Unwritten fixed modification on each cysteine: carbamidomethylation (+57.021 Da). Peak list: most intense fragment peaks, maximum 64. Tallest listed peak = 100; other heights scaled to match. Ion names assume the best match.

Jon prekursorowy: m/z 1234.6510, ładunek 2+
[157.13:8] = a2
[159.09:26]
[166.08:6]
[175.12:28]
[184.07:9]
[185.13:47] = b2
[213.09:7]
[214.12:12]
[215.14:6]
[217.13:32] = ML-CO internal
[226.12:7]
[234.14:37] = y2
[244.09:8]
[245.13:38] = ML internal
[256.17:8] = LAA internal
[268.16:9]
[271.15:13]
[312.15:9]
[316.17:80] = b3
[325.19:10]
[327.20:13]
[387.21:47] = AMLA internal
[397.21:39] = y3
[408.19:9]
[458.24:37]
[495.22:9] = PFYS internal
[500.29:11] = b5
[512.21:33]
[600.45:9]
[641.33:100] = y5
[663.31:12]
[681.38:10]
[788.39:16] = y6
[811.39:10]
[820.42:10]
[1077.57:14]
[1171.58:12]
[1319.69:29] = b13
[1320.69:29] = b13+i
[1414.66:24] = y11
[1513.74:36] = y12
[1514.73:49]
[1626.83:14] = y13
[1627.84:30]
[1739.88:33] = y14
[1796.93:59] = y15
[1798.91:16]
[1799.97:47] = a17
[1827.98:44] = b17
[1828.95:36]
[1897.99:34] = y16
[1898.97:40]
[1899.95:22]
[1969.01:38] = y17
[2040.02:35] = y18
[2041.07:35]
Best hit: IAMLAATGLIVQDLFTFPFYSK and a sodium ion in place of a proton (+21.982 Da), position not fixed by the fragments
Reliability: very likely, 90%
Next best: nothing close
Neutral mass: 2467.287 Da

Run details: The sample was digested using trypsin. For these measurements the instrument was Q Exactive.